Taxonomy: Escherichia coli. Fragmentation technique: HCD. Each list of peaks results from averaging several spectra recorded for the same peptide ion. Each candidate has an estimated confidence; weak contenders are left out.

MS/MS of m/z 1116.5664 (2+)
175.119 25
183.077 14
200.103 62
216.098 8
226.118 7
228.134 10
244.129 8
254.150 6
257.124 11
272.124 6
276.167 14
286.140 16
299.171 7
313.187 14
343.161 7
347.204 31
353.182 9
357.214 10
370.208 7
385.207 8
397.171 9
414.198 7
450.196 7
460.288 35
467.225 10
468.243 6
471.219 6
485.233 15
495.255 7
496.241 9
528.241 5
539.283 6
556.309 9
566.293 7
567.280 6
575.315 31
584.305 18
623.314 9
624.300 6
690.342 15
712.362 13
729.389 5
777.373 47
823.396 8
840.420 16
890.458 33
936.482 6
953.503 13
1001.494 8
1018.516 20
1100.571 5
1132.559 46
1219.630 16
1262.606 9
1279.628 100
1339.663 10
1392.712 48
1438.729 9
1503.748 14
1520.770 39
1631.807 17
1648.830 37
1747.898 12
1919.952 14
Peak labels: 175.119 [y1], 276.167 [y2], 347.204 [y3], 460.288 [y4], 575.315 [y5], 690.342 [y6], 777.373 [y7], 890.458 [y8], 1018.516 [y9], 1132.559 [y10], 1279.628 [y11], 1392.712 [y12], 1520.770 [y13], 1648.830 [y14], 1747.898 [y15], 1919.952 [y17], 200.103 [b2], 313.187 [b3], 370.208 [b4], 485.233 [b5], 584.305 [b6], 712.362 [b7], 840.420 [b8], 953.503 [b9], 1100.571 [b10], 1001.494 [y9-NH3], 1262.606 [y11-NH3], 1503.748 [y13-NH3], 1631.807 [y14-NH3], 183.077 [b2-NH3], 353.182 [b4-NH3], 467.225 [b5-H2O], 566.293 [b6-H2O], 567.280 [b6-NH3], 823.396 [b8-NH3], 936.482 [b9-NH3], 1438.729 [b13-NH3], 556.309 [a6], 228.134 [int VQ], 257.124 [int QQ], 272.124 [int GDV], 286.140 [int LGD], 299.171 [int QLG], 343.161 [int DVQ], 385.207 [int LGDV], 414.198 [int QLGD], 471.219 [int DVQQ]
Sequences that fit:
#1 AQLGDVQQIFNQLSDDIATR - near certain
Mods: none | Chemical formula: C95H154N28O34 | Bonds covered: 18 of 19 | Source protein: Uncharacterized protein YbiU (ybiU, P75791) | Stretches of unproven order: A1-Q2